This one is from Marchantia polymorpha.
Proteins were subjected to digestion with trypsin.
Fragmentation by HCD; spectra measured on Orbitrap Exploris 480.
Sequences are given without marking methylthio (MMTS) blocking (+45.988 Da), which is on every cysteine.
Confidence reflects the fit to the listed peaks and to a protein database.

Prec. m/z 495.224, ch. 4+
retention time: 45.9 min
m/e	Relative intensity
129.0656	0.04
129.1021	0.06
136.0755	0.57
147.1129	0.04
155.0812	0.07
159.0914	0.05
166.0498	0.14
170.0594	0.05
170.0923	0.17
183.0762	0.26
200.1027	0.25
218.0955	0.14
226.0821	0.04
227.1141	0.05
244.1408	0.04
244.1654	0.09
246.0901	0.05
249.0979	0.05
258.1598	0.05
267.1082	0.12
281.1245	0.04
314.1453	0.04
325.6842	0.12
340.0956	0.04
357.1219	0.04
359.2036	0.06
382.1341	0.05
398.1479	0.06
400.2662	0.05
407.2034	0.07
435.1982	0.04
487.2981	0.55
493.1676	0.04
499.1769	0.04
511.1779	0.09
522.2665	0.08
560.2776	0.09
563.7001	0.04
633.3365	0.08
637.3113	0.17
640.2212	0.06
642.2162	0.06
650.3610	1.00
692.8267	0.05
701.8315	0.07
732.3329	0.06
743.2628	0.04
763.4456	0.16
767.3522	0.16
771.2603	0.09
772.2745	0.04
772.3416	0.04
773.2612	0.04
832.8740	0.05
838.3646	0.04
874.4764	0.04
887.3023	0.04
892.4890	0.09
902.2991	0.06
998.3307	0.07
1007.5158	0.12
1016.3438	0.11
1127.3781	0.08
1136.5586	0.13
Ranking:
#1 AQNMMEHEDEIYSRPK - confident
Monoisotopic mass: 1976.8720 Da
Observed mass: 1976.867 Da
Peaks accounted for: 147.1129 [y1] | 244.1654 [y2] | 400.2662 [y3] | 487.2981 [y4] | 650.3610 [y5] | 325.6842 [y5(2+)] | 763.4456 [y6] | 892.4890 [y7] | 1007.5158 [y8] | 1136.5586 [y9] | 637.3113 [y10(2+)] | 701.8315 [y11(2+)] | 767.3522 [y12(2+)] | 832.8740 [y13(2+)] | 200.1027 [b2] | 314.1453 [b3] | 129.1021 [y1-H2O] | 633.3365 [y5-NH3] | 874.4764 [y7-H2O] | 692.8267 [y11-H2O(2+)] | 183.0762 [b2-NH3] | 218.0955 [internal NM-CO] | 244.1408 [internal SR] | 246.0901 [internal NM] | 249.0979 [internal EH-H2O] | 267.1082 [internal EH] | 382.1341 [internal HED] | 398.1479 [internal MEH] | 407.2034 [internal YSR] | 511.1779 [internal EHED] | 136.0755 [imm Y]